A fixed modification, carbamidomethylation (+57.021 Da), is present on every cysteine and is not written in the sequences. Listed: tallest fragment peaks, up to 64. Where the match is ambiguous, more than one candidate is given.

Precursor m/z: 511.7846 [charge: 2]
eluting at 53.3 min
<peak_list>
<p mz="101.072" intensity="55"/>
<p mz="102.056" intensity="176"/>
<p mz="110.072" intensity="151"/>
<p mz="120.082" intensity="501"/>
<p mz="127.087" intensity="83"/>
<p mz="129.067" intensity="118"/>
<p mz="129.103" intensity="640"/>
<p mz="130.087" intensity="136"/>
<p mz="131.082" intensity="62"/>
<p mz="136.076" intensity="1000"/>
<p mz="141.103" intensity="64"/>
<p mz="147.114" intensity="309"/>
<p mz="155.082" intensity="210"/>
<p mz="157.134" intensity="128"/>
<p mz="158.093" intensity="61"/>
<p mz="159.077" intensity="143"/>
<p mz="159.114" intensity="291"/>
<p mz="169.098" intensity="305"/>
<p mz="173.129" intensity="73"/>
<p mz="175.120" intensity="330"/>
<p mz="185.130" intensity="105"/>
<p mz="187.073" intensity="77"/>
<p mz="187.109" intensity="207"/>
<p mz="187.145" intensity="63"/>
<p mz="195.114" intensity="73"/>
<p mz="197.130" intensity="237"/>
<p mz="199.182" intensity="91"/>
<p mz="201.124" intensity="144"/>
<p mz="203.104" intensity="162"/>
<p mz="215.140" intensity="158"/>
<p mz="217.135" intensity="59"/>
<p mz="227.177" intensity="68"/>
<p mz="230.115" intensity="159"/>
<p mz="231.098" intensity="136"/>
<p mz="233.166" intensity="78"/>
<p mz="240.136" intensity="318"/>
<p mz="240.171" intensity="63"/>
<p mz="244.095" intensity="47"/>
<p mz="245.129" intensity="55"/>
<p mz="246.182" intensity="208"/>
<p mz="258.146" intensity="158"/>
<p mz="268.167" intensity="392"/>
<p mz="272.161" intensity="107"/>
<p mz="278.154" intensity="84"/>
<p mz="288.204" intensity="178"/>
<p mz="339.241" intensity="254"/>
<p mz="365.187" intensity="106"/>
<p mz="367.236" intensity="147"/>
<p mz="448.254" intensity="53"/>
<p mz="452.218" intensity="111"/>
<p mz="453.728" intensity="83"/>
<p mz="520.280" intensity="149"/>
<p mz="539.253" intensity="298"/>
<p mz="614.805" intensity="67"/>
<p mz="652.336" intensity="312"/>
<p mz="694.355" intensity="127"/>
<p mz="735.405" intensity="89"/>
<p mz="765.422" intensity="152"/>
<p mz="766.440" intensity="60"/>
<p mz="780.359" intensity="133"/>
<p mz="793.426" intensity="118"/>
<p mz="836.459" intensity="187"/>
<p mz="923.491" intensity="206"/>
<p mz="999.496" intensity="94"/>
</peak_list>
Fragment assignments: 129.103 = y1-H2O; 130.087 = y1-NH3; 147.114 = y1; 159.114 = a2; 169.098 = b2-H2O; 187.109 = b2; 240.136 = b3-H2O; 258.146 = b3; 272.161 = int(SAL); 278.154 = y2; 365.187 = y3; 452.218 = y4; 539.253 = y5; 652.336 = y6; 765.422 = y7; 836.459 = y8; 923.491 = y9
Call: VSALLSSSMK 99%
Mods: none; Elemental formula: C43H79N11O15S; Intensity explained: 36%; Protein: Pyrimidine-specific carbamoyl phosphate synthase-aspartate carbamoyl transferase (URA2, A0A1D8PTD1); Position in protein: 799-808; Order not fixed by the main ion series: none

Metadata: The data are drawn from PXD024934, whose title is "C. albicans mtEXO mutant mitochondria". Species sampled: Candida albicans. Recorded for this sample: material: isolated mitochondria; extract: FASP trypsin digest. The sample was digested using trypsin. The fragmentation method was HCD, and the measurements were made on LTQ Orbitrap Elite.